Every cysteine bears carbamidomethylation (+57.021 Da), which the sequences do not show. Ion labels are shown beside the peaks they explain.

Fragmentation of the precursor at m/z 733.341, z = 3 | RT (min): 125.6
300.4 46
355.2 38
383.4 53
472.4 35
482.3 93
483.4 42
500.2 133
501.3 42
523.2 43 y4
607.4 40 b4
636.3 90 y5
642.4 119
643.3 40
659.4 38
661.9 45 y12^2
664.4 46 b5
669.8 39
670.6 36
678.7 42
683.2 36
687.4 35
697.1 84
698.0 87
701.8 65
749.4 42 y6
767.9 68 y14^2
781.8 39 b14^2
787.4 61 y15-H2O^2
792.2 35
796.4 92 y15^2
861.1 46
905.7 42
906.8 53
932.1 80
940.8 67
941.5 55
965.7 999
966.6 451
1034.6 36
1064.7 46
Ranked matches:
1. IWCFGPDGTGPNFILDCTK [90%]
Modified residues: only the fixed ones; Elemental formula: C99H144N24O29S2; Matched intensity: 16%; Species: Drosophila melanogaster; Measured neutral mass: 2197.001 Da; Stretches of unproven order: I1-F4, P6-D7, G8-F13, D16-K19

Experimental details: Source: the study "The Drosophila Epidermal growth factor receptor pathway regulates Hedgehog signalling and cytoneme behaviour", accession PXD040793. The sample was sourced from Drosophila melanogaster. The protein sample was treated with trypsin for digestion. The spectra come from LTQ Orbitrap Velos, and fragmentation was by CID. Fragment masses are of low resolution, good to about 0.5 m/z.